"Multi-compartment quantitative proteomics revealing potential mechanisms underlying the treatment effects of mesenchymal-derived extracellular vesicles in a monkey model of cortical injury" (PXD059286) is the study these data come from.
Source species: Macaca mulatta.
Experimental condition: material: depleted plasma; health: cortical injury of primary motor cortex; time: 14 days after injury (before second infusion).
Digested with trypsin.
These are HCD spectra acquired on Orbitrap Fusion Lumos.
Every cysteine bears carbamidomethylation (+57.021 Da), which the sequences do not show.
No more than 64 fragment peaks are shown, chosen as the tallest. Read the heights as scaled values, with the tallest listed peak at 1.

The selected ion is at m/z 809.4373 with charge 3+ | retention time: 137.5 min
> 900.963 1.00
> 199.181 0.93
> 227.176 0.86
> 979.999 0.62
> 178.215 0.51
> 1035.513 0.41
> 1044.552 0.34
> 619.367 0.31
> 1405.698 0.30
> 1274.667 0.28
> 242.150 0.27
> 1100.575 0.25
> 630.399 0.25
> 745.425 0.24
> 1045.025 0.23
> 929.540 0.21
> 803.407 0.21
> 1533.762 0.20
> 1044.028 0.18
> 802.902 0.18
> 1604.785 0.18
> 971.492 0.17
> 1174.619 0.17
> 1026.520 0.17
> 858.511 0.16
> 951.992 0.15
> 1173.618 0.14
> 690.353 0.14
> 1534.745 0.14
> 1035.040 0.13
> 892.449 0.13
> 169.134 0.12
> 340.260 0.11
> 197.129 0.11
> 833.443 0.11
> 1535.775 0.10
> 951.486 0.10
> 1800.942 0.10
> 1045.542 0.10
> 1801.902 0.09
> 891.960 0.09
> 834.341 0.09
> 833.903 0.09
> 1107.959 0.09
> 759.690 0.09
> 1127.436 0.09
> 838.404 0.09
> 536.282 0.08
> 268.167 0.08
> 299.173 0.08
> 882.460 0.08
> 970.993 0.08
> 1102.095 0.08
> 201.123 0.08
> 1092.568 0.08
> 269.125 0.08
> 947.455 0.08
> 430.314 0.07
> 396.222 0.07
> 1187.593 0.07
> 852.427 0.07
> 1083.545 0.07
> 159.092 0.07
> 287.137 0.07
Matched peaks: 430.314 is y3+, 630.399 is y5+, 745.425 is y6+, 858.511 is y7+, 929.540 is y8+, 1044.552 is y9+, 1173.618 is y10+, 1274.667 is y11+, 1405.698 is y12+, 1533.762 is y13+, 1604.785 is y14+, 802.902 is y14++, 852.427 is y15++, 1800.942 is y16+, 900.963 is y16++, 951.486 is y17++, 979.999 is y18++, 1044.028 is y19++, 1100.575 is y20++, 227.176 is b2+, 340.260 is b3+, 891.960 is y16-H2O++, 892.449 is y16-NH3++, 970.993 is y18-H2O++, 971.492 is y18-NH3++, 1035.040 is y19-H2O++, 1035.513 is y19-NH3++, 199.181 is a2+, 169.134 is internal PV-CO, 197.129 is internal PV, 242.150 is internal LQ, 268.167 is internal PVA, 269.125 is internal QGT-H2O, 287.137 is internal QGT, 299.173 is internal LQG, 396.222 is internal PVAQ, 803.407 is y14++ isotope, 951.992 is y17++ isotope, 1174.619 is y10+ isotope
Plausible peptides:
1) ILLQGTPVAQMTEDAIDAER(me)LK, high, 85%
Modified residues: methylation on R20
Molecular formula: C105H180N28O35S
Matched intensity: 75%
Bonds covered: 17 of 21
Residues whose order the peaks leave open: A18-E19, R20-K22